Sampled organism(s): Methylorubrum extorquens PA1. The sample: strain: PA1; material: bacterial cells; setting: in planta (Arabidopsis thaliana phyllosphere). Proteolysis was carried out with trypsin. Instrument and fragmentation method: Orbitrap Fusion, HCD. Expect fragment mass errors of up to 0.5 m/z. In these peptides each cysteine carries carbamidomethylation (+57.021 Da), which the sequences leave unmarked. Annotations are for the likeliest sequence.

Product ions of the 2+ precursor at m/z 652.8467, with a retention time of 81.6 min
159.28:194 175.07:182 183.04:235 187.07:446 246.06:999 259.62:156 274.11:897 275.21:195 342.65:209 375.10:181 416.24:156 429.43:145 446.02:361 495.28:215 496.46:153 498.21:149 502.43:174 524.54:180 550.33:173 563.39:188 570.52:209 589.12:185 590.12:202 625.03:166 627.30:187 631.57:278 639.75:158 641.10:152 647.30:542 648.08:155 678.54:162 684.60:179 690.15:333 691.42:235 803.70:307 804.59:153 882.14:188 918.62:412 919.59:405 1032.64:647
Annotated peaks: [(159.28, "imm(W)"), (175.07, "y1"), (246.06, "a2"), (274.11, "b2"), (502.43, "b4"), (589.12, "y5"), (690.15, "y6"), (803.70, "y7"), (804.59, "y7 isotope"), (918.62, "y8")]
Plausible peptides:
- SWLDLTTAEIR	99%
Modifications: none | Chemical formula: C58H93N15O19 | Theoretical neutral mass: 1303.6772 Da | Mass error: +1.2 ppm | Neutral mass: 1303.679 Da | Residues the ladder does not order: S1-W2, T7-I10